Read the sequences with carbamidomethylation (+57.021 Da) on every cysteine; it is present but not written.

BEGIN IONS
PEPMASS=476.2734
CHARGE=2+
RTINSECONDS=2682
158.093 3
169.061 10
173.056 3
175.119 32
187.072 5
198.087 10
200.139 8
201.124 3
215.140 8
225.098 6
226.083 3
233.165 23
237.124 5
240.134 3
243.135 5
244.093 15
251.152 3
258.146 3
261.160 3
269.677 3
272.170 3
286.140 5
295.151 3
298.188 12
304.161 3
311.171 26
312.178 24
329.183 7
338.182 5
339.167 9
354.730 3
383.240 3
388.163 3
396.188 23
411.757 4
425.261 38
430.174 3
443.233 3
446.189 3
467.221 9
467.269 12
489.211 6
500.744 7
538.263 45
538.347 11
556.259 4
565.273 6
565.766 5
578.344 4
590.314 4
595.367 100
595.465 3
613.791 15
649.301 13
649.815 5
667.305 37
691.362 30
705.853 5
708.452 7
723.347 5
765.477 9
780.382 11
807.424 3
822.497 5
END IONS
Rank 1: EGGIGIIHR
Certainty: firm
Could also be: n/a
Mods: none | Formula: C41H70N14O12 | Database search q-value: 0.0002 | From protein: Inosine-5'-monophosphate dehydrogenase (guaB, O67820) | Taxon: Aquifex aeolicus | Order taken from the database: none
Peak labels: 595.367 (y5), 425.261 (y3), 175.119 (y1), 312.178 (y2), 396.188 (b5-H2O), 244.093 (b3), 298.188 (y5^2), 467.269 (parent-H2O^2), 538.347 (y4), 169.061 (b2-H2O), 339.167 (b4-H2O), 765.477 (y7), 708.452 (y6), 187.072 (b2), 822.497 (y8), 578.344 (y5-NH3), 411.757 (y8^2), 354.730 (y6^2), 251.152 (internal IH), 383.240 (y7^2), 295.151 (y2-NH3), 269.677 (y4^2), 158.093 (y1-NH3), 226.083 (b3-H2O)

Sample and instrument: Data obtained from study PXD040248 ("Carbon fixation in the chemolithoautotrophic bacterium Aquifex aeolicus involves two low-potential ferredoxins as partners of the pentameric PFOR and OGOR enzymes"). Sample organism: Aquifex aeolicus. Experimental condition: strain: VF5; material: cells; medium: SME mineral medium with H2/CO2 and thiosulfate; time: late exponential phase; extract: soluble fraction. The proteins were cleaved with trypsin. The instrument in this experiment was Q Exactive; ions were fragmented by HCD.